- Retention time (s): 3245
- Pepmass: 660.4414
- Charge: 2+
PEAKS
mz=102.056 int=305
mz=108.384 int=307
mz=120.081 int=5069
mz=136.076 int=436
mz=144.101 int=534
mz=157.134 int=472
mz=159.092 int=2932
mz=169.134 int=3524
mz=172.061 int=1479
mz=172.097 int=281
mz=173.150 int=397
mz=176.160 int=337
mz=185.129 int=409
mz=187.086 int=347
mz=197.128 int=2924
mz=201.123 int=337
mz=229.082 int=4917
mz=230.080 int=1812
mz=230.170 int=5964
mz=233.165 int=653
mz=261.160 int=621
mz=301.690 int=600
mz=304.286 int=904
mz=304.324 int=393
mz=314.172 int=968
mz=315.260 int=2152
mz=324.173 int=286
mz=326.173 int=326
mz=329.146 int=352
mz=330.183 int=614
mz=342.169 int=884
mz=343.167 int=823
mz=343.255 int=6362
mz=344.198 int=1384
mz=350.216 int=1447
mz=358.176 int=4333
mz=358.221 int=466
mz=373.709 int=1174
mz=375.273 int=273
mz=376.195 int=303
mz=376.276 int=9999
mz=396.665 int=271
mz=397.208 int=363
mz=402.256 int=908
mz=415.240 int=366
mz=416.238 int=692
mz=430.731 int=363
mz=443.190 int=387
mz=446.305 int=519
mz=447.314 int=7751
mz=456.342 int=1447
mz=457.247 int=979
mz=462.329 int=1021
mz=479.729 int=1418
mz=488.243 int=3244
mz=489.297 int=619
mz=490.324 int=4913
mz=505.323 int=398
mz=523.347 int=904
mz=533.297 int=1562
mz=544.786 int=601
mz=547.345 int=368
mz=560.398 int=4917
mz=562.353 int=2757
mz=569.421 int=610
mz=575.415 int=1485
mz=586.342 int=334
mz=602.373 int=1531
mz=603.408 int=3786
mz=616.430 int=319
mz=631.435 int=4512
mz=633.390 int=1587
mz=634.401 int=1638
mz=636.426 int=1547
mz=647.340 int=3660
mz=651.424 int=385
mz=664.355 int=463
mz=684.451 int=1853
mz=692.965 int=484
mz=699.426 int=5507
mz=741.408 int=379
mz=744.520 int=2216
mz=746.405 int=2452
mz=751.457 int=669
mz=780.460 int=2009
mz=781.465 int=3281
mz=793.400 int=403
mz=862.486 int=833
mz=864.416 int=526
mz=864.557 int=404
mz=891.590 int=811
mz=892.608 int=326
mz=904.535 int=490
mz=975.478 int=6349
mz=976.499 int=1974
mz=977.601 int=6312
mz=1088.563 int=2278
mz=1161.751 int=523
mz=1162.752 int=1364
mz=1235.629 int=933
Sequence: [TMT6plex]-LLIDLFK[TMT6plex] (good) or [TMT6plex]-IIIDLFK[TMT6plex] (speculative)
Chemical formula: C59[13C]8H112N10[15N]2O14; Calculated monoisotopic mass: 1318.8630 Da; Precursor mass error: +4.0 ppm; Intensity explained: 22%; Neutral mass: 1318.868 Da; Residues the ladder does not order: none
Ions assigned for the first candidate:
376.276  y1
523.347  y2
636.426  y3
751.457  y4
343.255  b1
456.342  b2
569.421  b3
684.451  b4
315.260  a1
651.424  precursor-H2O++
120.081  imm. F
230.170  tag ion
Likely also present: [TMT6plex]-TAMNVNDLFLAIAK[TMT6plex], charge 3, m/z 660.39; its peaks: b2 402.256, y2 447.314, b3 533.297, y3 560.398, y4 631.435, b4 647.340, y5 744.520, b5 746.405, y6 891.590, b7 975.478, b8 1088.563, b9 1235.629

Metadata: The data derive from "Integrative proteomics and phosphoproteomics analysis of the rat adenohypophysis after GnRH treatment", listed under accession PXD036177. Organism of origin: Rattus norvegicus. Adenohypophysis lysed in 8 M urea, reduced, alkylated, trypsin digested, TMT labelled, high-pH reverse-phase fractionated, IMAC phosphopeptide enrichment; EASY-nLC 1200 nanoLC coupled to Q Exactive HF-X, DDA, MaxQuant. Sample details: material: adenohypophysis; multiplexed conditions: negative control and GnRH (gonadorelin) treated. The protease here was trypsin. Fragmentation: HCD.